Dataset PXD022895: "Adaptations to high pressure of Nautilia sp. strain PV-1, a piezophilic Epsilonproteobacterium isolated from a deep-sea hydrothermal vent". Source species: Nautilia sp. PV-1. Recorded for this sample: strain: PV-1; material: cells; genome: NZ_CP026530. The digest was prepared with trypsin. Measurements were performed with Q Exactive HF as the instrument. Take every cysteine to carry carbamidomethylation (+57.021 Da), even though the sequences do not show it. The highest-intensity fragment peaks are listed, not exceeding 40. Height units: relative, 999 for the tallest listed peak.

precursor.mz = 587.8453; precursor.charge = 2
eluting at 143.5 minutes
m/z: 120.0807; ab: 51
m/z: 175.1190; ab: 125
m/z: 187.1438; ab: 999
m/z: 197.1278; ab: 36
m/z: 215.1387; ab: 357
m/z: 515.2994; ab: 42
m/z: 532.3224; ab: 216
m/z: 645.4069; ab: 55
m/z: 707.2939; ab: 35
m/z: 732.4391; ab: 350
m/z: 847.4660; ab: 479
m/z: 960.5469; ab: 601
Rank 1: TLLDSLPFIR (prob. 99%)
Mods: none
Precursor error: +0.2 ppm
Share of listed intensity explained: 99%
Precursor neutral mass: 1173.676 Da
Order not shown by the fragments: T1-L2, P7-I9
Annotation:
187.1438 → a2
960.5469 → y8
847.4660 → y7
215.1387 → b2
732.4391 → y6
532.3224 → y4
175.1190 → y1
645.4069 → y5
120.0807 → Imm-F
515.2994 → y4-NH3
197.1278 → b2-H2O